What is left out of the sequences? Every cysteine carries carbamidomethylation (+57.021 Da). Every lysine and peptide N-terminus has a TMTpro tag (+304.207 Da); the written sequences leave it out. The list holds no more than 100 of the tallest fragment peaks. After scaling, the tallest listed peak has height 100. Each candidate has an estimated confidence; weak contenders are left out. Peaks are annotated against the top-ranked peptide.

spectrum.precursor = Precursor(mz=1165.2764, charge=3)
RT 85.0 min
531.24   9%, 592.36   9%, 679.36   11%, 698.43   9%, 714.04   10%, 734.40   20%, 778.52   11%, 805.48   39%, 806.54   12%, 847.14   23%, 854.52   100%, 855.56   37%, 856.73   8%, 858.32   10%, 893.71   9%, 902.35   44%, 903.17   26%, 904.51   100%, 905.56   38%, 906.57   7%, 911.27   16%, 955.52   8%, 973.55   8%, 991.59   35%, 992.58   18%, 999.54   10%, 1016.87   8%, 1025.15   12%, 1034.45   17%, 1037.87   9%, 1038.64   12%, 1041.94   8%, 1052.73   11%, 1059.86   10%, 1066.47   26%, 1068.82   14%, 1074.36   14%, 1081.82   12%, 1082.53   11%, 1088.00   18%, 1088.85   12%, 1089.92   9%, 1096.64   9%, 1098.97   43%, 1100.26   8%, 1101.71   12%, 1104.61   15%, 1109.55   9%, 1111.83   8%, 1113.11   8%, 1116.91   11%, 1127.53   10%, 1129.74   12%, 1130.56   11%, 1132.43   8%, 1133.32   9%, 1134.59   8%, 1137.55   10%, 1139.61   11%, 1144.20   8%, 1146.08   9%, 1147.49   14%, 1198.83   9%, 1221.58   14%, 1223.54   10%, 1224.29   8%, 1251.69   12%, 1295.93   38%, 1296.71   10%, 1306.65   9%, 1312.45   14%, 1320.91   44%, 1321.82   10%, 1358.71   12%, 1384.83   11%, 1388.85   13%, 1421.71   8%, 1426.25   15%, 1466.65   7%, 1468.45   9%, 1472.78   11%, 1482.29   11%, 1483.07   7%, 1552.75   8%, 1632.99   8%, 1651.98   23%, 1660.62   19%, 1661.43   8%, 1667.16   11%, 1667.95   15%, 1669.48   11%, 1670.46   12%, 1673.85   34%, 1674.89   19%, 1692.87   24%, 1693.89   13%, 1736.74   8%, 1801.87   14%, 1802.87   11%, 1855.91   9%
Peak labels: y4 531.24, y7 +PII 854.52, y8 +H 991.59, y9 +L 1104.61, y10 +F 1251.69, y12 +NT 1466.65, y14 +PE 1692.87, y14^2 847.14, y15^2 +Q 911.27, y18^2 +LSD 1068.82, y19^2 +E 1133.32, y22^2 +PEV 1295.93, b3 +GTE 592.36, b5 +AA 734.40, b6 +A 805.48, b7 +V 904.51, b11 1358.71, b14 +LSD 1673.85, b15 +Q 1801.87, b22^2 1320.91, b25^2 +PII 1482.29, b28^2 +QID 1660.62, b19-H2O^2 1113.11, b6 iso1 806.54, y7 iso1 855.56, b7 iso1 905.56, y8 iso1 992.58, b14 iso1 1674.89, y14 iso1 1693.89, b15 iso1 1802.87
Peptide: GTEAAAVPEVELSDQPENTFLHPIIQIDR [99%]
Modifications: only the fixed ones | Intensity explained: 48% | Bonds covered: 15 of 28 | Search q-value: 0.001 | Neutral mass: 3492.807 Da | Order taken from the database: G1-E3, P8-V10, L12-D14, P16-E17, N18-T19, P23-I25, Q26-D28

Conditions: Sample species: Homo sapiens. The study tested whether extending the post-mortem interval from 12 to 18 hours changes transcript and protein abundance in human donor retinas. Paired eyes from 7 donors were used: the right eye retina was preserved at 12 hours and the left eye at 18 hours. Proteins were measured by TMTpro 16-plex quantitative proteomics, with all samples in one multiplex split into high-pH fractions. Protease for the digest: trypsin. Tandem mass spectra were obtained on Orbitrap Eclipse by means of CID fragmentation. Fragment m/z values are accurate only to about 0.5.